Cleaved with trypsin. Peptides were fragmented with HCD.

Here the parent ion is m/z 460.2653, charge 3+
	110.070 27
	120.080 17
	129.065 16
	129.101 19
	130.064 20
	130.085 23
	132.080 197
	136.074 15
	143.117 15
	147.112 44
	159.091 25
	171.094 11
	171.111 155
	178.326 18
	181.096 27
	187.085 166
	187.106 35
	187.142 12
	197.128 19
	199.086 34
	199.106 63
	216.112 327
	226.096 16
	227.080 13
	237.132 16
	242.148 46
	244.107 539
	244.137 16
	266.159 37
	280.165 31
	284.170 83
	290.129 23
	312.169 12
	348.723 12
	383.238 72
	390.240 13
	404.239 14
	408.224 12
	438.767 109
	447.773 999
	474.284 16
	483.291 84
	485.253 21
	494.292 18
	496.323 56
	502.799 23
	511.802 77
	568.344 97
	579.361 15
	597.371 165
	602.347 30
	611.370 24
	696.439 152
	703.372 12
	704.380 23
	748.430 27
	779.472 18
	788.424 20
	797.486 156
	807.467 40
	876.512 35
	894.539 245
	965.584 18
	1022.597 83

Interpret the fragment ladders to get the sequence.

With a charge of 3+, the precursor at m/z 460.2653 amounts to 1377.774 Da as a neutral molecule.

y fragments, read from the C-terminus, starting with one water and one proton (19.018):
y1 147.112: +128.094 = K
y2 284.170: +137.058 = H
y3 383.238: +99.068 = V
y4 496.323: +113.085 = L/I
y5 597.371: +101.048 = T
y6 696.439: +99.068 = V
y7 797.486: +101.047 = T
y8 894.539: +97.053 = P
y9 965.584: +71.045 = A
y10 1022.597: +57.013 = G
Going from the last y ion to the whole peptide (MH+): 356.18 = a stretch of undetermined residues

b series, reading in from the N-terminus, initial value a proton (1.007):
b2 244.107: +243.100 = perhaps D + Q, or E + N, or G + W (order unknown)
b 485.253: +241.146 = perhaps L/I + Q (order unknown)

b 244.107 plus y 1022.597 differs from the neutral mass plus two protons by 113.08 = L/I

These singly charged ions give only part of the sequence: (243.100 Da)LGAPTVTLVHK. L = Leu or Ile.

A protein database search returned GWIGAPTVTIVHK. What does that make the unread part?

The gap of 243.100 is GW, calculated 243.101.
Total: 1377.777 Da calculated, 1377.774 Da from the precursor.

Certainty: confident
Annotated peaks:
y8(2+) 447.77
b2 244.11
a2 216.11
y8 894.54
y5 597.37
y7 797.49
internal-IG 171.11
y6 696.44
y8-18(2+) 438.77
y11(2+) 568.34
y9(2+) 483.29
y10 1022.60
y2 284.17
y10(2+) 511.80
y3 383.24
internal-PT 199.11
y4 496.32
internal-IGA 242.15
y1 147.11
y2-18 266.16
imm(H) 110.07
internal-PT-18 181.10
imm(W) 159.09
internal-PTVTIV 611.37
y1-17 130.09
y10-18(2+) 502.80
b5 485.25
y1-18 129.10
y7-18 779.47
y9 965.58
y9-18(2+) 474.28
b2-18 226.10
internal-VH 237.13
internal-GA 129.07
y5-18 579.36
internal-IG-28 143.12
y7-18(2+) 390.24
y6(2+) 348.72